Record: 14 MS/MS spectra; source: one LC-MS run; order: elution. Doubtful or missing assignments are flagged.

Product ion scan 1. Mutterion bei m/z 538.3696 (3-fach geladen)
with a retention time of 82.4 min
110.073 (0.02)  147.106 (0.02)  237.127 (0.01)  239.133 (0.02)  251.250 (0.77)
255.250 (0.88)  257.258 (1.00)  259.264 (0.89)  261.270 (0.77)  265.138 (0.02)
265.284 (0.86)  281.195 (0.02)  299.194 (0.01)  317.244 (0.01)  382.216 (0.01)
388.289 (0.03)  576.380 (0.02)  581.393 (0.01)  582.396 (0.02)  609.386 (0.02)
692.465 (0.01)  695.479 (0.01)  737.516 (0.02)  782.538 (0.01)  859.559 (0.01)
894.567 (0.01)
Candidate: (tmtpro)-K(tmtpro)IAAGIK(tmtpro)
ID confidence: 50%
Other candidates: something unlisted [50%]
Peak labels: 692.465 -> y4 | 737.516 -> b1 | 859.559 -> y6-NH3

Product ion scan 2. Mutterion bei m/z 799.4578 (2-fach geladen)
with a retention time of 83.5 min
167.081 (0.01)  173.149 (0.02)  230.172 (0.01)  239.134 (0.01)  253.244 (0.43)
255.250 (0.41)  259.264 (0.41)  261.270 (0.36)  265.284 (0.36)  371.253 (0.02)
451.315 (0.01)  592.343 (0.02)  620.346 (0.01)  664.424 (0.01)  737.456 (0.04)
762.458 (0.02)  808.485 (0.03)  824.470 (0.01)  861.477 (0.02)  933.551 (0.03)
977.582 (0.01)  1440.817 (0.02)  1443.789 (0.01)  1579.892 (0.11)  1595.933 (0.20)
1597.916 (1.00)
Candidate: (tmtpro)-PSMGLAANTK(tmtpro)
ID confidence: 65%
Other candidates: something unlisted [35%]
Peak labels: 451.315 -> y1 | 592.343 -> a3 | 620.346 -> b3 | 737.456 -> y4 | 808.485 -> y5 | 861.477 -> b6 | 1597.916 -> prec

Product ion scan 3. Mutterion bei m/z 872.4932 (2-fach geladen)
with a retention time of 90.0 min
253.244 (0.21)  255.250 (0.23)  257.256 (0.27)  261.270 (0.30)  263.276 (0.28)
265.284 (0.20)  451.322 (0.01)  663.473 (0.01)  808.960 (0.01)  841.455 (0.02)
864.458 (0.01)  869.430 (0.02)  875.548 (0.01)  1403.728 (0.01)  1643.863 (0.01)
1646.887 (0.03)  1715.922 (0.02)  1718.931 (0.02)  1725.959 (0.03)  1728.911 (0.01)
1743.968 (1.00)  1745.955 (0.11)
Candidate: (tmtpro)-SSGT(-h2o)SYPDVLK(tmtpro)
ID confidence: 10%
Other candidates: (tmtpro)-S(-h2o)SGTSYPDVLK(tmtpro) [10%]; (tmtpro)-SS(-h2o)GTSYPDVLK(tmtpro) [10%]; (tmtpro)-SSGTS(-h2o)YPDVLK(tmtpro) [10%]; something unlisted [60%]
Localization is not certain.
Peak labels, assuming the first: 451.322 -> y1 | 663.473 -> y3 | 869.430 -> b6 | 875.548 -> y5 | 1743.968 -> prec

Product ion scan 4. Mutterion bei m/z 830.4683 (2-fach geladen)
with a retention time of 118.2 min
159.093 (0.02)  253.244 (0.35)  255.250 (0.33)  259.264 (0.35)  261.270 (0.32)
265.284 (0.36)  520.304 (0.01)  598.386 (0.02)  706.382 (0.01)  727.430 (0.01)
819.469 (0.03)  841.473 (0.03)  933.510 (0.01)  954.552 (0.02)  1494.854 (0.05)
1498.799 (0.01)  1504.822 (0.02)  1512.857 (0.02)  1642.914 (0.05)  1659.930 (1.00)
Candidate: (tmtpro)-SQWLNEK(tmtpro)F
ID confidence: 90%
Peak labels: 159.093 -> imm(W) | 520.304 -> b2 | 598.386 -> y2 | 706.382 -> b3 | 727.430 -> y3 | 819.469 -> b4 | 841.473 -> y4 | 933.510 -> b5 | 954.552 -> y5 | 1494.854 -> b7 | 1659.930 -> prec

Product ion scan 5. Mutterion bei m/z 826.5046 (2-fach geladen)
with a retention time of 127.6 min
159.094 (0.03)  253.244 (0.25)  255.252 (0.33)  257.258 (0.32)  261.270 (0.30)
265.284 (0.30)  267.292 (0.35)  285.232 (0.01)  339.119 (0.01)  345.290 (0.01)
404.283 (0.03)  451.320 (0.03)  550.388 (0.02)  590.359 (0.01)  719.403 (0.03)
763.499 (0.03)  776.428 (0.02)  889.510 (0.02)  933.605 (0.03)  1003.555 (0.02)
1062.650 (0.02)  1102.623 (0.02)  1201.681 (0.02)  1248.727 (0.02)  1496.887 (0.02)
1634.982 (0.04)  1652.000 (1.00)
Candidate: (tmtpro)-VWEGLNVVK(tmtpro)
ID confidence: 90%
Peak labels: 159.094 -> imm(W) | 404.283 -> b1 | 451.320 -> y1 | 550.388 -> y2 | 590.359 -> b2 | 719.403 -> b3 | 763.499 -> y4 | 776.428 -> b4 | 889.510 -> b5 | 933.605 -> y6 | 1003.555 -> b6 | 1062.650 -> y7 | 1102.623 -> b7 | 1201.681 -> b8 | 1248.727 -> y8 | 1652.000 -> prec

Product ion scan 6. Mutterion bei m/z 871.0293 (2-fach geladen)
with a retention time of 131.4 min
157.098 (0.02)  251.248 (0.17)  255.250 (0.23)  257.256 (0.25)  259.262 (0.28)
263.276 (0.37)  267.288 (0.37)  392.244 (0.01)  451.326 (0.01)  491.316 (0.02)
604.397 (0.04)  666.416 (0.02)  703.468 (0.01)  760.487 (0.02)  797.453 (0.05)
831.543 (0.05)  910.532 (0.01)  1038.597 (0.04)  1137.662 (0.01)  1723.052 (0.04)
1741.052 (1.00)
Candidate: (tmtpro)-SVIVGALMASGK(tmtpro)
ID confidence: 90%
Peak labels: 392.244 -> b1 | 451.326 -> y1 | 491.316 -> b2 | 604.397 -> b3 | 666.416 -> y4 | 703.468 -> b4 | 760.487 -> b5 | 797.453 -> y5 | 910.532 -> y6 | 1038.597 -> y8 | 1137.662 -> y9 | 1741.052 -> prec

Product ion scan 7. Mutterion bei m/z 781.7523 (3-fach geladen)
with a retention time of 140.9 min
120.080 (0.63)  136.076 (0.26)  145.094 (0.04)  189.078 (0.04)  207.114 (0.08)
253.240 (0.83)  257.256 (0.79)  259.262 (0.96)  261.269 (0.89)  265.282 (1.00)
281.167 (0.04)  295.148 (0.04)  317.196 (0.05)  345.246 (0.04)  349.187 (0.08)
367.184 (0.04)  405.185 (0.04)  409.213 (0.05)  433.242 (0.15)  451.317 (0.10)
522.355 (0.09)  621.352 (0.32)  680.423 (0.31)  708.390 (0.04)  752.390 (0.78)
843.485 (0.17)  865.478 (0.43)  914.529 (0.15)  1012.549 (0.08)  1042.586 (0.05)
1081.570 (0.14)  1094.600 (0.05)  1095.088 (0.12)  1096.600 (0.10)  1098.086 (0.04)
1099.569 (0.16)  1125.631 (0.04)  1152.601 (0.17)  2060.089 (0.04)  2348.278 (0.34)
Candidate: (tmtpro)-ASSAMIFSAMGAAYGTAK(tmtpro)
ID confidence: 99%
Peak labels: 120.080 -> imm(F) | 136.076 -> imm(Y) | 451.317 -> y1 | 522.355 -> y2 | 621.352 -> b4 | 680.423 -> y4 | 752.390 -> b5 | 843.485 -> y5 | 865.478 -> b6 | 914.529 -> y6 | 1012.549 -> b7 | 1042.586 -> y8 | 1081.570 -> b8-H2O | 1099.569 -> b8 | 1152.601 -> b9-H2O

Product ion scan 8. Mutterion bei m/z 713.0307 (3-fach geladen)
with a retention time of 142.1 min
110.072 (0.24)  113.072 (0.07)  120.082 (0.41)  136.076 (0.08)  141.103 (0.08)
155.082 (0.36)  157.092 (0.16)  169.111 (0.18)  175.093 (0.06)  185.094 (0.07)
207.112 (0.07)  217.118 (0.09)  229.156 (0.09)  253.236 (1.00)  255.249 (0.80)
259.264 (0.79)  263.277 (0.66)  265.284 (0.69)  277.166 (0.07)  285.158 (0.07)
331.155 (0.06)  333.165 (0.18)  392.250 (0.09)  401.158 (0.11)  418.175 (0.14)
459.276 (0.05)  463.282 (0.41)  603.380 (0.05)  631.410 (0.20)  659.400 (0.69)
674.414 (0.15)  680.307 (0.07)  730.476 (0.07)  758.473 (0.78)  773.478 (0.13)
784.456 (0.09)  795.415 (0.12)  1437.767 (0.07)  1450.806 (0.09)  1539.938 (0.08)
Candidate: (tmtpro)-SAPVVPSSFNFGGPAPGMN
ID confidence: 80%
Other candidates: something unlisted [20%]
Peak labels: 120.082 -> imm(F) | 392.250 -> b1 | 418.175 -> y4 | 463.282 -> b2 | 631.410 -> a4 | 659.400 -> b4 | 680.307 -> int PSSFNF | 730.476 -> a5 | 758.473 -> b5 | 1437.767 -> b11

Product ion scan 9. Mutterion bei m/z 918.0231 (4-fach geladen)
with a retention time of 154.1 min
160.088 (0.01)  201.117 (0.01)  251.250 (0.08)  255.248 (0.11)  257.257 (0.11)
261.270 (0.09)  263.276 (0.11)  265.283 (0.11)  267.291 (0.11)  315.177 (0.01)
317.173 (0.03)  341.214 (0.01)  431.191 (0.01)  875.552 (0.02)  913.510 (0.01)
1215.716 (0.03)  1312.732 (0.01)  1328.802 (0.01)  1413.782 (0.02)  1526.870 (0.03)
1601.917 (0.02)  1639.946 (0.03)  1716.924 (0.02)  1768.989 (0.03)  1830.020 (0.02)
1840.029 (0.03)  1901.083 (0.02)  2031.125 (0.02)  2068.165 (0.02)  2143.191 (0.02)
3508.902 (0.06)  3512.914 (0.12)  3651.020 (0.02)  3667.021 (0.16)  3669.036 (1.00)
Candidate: (tmtpro)-K(tmtpro)DGSASGTTLLEALDC(cam)ILPPTRPTDK(tmtpro)
ID confidence: 90%
Peak labels: 913.510 -> prec-H2O++++ | 1215.716 -> y8 | 1312.732 -> b8 | 1328.802 -> y9 | 1413.782 -> b9 | 1526.870 -> b10 | 1601.917 -> y11 | 1639.946 -> b11 | 1716.924 -> y12 | 1768.989 -> b12 | 1830.020 -> y13 | 1840.029 -> b13 | 1901.083 -> y14 | 2068.165 -> b15 | 2143.191 -> y16 | 3669.036 -> prec

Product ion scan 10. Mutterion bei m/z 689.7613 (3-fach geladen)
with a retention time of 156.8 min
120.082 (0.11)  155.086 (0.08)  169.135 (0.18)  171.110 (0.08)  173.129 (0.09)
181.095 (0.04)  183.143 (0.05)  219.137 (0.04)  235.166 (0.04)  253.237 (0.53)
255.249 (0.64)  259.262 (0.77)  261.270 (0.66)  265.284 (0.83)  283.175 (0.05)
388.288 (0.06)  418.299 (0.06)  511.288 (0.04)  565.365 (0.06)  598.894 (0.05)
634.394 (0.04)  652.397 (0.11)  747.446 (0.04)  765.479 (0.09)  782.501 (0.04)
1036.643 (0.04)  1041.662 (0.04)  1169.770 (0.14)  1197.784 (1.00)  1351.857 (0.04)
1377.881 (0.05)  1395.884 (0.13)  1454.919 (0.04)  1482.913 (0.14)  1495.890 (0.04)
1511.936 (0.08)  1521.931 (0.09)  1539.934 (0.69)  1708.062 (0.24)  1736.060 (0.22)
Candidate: (tmtpro)-LFSLK(tmtpro)PTSGPVLTV
ID confidence: 99%
Peak labels: 120.082 -> imm(F) | 418.299 -> b1 | 565.365 -> b2 | 652.397 -> b3 | 765.479 -> b4 | 1197.784 -> b5 | 1377.881 -> b7-H2O | 1395.884 -> b7 | 1454.919 -> a8 | 1482.913 -> b8 | 1511.936 -> a9 | 1521.931 -> b9-H2O | 1539.934 -> b9 | 1708.062 -> a11 | 1736.060 -> b11

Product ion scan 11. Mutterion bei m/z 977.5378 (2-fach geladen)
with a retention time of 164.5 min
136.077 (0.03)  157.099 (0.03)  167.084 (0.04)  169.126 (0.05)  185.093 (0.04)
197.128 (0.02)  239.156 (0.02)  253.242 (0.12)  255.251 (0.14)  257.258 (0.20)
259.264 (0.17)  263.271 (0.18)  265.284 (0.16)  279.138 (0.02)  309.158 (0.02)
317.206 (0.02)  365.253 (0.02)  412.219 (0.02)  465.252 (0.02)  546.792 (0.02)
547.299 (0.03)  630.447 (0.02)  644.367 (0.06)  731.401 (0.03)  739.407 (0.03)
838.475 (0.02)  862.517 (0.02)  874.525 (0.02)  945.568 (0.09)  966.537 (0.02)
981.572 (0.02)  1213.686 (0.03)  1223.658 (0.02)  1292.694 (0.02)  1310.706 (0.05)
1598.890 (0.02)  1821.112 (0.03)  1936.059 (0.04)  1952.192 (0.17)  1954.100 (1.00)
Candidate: (tmtpro)-WFTVQSGLSPSVQTL
ID confidence: 90%
Peak labels: 547.299 -> y5 | 644.367 -> y6 | 731.401 -> y7 | 739.407 -> b3 | 838.475 -> b4 | 966.537 -> b5 | 1223.658 -> b8 | 1292.694 -> b9-H2O | 1310.706 -> b9

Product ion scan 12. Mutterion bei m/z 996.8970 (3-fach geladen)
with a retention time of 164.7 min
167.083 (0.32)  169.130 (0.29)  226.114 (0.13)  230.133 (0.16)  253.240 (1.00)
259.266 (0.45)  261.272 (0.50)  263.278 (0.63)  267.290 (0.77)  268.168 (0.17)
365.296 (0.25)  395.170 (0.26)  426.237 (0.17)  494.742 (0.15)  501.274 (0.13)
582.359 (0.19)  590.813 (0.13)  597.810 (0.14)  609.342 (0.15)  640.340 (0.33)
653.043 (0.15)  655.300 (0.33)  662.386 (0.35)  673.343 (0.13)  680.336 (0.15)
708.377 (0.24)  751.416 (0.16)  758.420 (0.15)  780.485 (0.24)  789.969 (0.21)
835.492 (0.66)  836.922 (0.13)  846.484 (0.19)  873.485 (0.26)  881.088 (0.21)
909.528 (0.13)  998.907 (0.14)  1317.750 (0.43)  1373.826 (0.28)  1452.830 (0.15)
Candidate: (tmtpro)-PLM(ox)PNQSIDVSLPLNTLGPVMK(tmtpro)
ID confidence: 60%
Other candidates: something unlisted [40%]
Peak labels: 582.359 -> y2 | 662.386 -> b3 | 835.492 -> y5 | 873.485 -> b5 | 1373.826 -> y10

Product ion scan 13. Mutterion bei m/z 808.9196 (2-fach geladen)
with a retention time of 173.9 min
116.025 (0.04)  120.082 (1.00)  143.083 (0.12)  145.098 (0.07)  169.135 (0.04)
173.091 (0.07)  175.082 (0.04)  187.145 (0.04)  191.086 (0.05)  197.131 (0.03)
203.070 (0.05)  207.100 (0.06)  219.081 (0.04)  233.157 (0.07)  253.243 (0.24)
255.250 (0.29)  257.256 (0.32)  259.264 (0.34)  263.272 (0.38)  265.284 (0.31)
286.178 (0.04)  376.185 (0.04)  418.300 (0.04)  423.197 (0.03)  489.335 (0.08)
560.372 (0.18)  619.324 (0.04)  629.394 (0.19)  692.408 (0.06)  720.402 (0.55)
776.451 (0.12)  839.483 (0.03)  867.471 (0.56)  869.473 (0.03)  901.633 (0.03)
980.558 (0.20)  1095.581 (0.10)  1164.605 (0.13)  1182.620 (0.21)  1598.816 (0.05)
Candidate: (tmtpro)-LAAC(cam)FLDSMATL
ID confidence: 99%
Peak labels: 120.082 -> imm(F) | 143.083 -> int AA | 145.098 -> int AT-CO | 173.091 -> int AT | 191.086 -> int SM-CO | 219.081 -> int SM | 286.178 -> y3-H2O | 376.185 -> int FLD | 418.300 -> b1 | 489.335 -> b2 | 560.372 -> b3 | 692.408 -> a4 | 720.402 -> b4 | 867.471 -> b5 | 980.558 -> b6 | 1095.581 -> b7 | 1164.605 -> b8-H2O | 1182.620 -> b8

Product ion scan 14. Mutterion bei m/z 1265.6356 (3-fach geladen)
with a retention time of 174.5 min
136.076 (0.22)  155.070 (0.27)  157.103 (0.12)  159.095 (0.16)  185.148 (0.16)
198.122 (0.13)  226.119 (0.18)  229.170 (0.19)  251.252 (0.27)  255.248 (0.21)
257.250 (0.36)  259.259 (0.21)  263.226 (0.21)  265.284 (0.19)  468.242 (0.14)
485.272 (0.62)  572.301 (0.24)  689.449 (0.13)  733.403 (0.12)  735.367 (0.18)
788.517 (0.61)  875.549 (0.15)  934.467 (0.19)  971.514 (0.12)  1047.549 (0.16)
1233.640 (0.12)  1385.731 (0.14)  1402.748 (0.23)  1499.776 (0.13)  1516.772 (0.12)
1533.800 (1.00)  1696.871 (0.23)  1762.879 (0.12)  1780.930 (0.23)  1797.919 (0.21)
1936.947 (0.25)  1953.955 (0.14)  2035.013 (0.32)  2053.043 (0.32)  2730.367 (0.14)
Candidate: (tmtpro)-ASLLVSNQNGNMYTSSVYGSLASVLAQYSPQQL
ID confidence: 90%
Peak labels: 136.076 -> imm(Y) | 198.122 -> int PQ-CO | 226.119 -> int PQ | 468.242 -> y4-NH3 | 485.272 -> y4 | 572.301 -> y5 | 689.449 -> b4 | 735.367 -> y6 | 788.517 -> b5 | 875.549 -> b6 | 934.467 -> y8 | 1047.549 -> y9 | 1233.640 -> y11 | 1385.731 -> b11-NH3 | 1402.748 -> b11 | 1516.772 -> b12-NH3 | 1533.800 -> b12 | 1696.871 -> b13 | 1797.919 -> b14 | 1953.955 -> b16-H2O | 2053.043 -> b17-H2O | 2730.367 -> b24-H2O

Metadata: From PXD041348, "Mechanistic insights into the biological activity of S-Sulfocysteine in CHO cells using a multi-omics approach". Sampled organism(s): Cricetulus griseus. Cell pellets lysed in RIPA, reduced/alkylated, on-bead trypsin digestion (KingFisher), TMTpro 16plex labeling, mixed, high-pH reversed-phase fractionation; nanoLC on Aurora C18 column with timsTOF Pro in DDA-PASEF positive mode. Conditions of this sample: run type: fraction series; strain: CHO-K1 GS; material: cells; extract: tryptic peptides, high pH reversed-phase fraction; fraction: fraction 4. The protease here was trypsin. The experiment used timsTOF Pro as its mass spectrometer.